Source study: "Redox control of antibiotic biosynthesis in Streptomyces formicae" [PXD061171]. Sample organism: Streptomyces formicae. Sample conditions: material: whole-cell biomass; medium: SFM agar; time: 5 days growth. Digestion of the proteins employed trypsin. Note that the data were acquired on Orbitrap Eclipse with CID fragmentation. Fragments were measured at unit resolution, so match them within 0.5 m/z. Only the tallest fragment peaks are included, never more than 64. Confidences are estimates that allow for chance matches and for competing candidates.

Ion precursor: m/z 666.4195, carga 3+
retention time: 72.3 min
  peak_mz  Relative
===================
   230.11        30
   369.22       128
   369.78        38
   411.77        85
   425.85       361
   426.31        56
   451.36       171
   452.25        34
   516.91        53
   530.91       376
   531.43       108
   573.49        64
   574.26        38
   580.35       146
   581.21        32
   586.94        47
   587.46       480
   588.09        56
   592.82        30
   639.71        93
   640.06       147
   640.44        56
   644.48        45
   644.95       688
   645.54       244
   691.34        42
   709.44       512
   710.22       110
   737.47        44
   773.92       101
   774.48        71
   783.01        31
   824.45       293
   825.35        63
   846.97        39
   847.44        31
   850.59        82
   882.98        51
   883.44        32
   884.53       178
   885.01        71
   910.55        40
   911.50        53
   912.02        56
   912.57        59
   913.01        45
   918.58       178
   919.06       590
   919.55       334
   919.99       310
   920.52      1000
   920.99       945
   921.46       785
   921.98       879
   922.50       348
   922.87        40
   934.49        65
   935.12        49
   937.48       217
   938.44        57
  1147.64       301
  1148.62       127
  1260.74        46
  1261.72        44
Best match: (tmtpro)-K(tmtpro)LPLIDEEK(tmtpro) [almost certain]
Chemical formula: C73[13C]21H160N14[15N]6O25
Mass error: -1.2 ppm
Explained intensity: 40%
Cleavages seen: 7 of 8
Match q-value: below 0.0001
Protein match: Uracil-DNA glycosylase (ung, A0A291Q3N1)
Organism: Streptomyces formicae
Neutral mass: 1996.237 Da
Marked peaks: 644.95 (b6++), 709.44 (y3+), 587.46 (b5++), 530.91 (b4++), 425.85 (b2++), 919.55 (a3+ or y5-H2O+), 1147.64 (y7+), 824.45 (y4+), 937.48 (y5+), 451.36 (y1+), 580.35 (y2+), 369.22 (b1++), 1148.62 (y7+ isotope), 773.92 (b8++), 850.59 (b2+), 825.35 (y4+ isotope), 938.44 (y5+ isotope), 516.91 (y6-H2O++), 1260.74 (y8+), 737.47 (b1+), 1261.72 (y8+ isotope), 691.34 (y3-H2O+), 452.25 (y1+ isotope), 581.21 (y2+ isotope)